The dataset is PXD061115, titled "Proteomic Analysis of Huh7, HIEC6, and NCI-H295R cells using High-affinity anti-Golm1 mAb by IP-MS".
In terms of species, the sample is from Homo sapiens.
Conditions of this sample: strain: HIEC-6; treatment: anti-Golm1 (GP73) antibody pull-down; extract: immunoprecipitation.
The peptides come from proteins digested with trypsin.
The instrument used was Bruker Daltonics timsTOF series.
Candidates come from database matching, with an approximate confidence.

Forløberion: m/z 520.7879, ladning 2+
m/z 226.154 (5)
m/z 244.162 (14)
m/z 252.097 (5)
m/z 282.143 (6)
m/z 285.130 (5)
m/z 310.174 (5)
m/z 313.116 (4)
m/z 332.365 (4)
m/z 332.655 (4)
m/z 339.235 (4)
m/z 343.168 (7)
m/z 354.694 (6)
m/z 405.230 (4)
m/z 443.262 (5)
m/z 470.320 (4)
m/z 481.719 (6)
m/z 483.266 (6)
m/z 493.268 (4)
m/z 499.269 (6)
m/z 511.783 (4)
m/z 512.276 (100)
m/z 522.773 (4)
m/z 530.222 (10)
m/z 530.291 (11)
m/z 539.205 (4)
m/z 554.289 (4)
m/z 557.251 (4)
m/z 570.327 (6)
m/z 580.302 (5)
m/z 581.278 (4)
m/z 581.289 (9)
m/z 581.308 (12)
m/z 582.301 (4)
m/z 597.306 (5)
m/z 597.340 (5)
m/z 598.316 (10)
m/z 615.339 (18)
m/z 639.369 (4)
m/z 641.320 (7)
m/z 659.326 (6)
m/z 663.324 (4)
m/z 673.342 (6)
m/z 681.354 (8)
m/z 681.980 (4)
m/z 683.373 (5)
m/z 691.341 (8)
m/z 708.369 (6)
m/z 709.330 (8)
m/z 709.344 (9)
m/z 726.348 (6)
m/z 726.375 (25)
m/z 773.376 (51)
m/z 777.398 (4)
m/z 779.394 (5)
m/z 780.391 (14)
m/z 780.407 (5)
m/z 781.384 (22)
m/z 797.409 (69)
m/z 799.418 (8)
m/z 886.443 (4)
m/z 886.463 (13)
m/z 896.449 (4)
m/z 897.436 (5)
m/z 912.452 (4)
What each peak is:
226.154 y2-18
244.162 y2
443.262 y4
493.268 b4-18
511.783 prec-18^2
512.276 prec-17^2
530.291 y5
580.302 b5-18
581.289 b5-17
598.316 b5
641.320 y6-18
659.326 y6
708.369 b6-18
709.344 b6-17
726.375 b6
773.376 y7
779.394 b7-18
780.391 b7-17
797.409 b7
886.463 y8
Proposed peptides:
* (+26.02)-KLNESQAPK (highly likely, 90%)
Species: Staphylococcus aureus
Precursor neutral mass: 1039.561 Da
Stretches of unproven order: P8-K9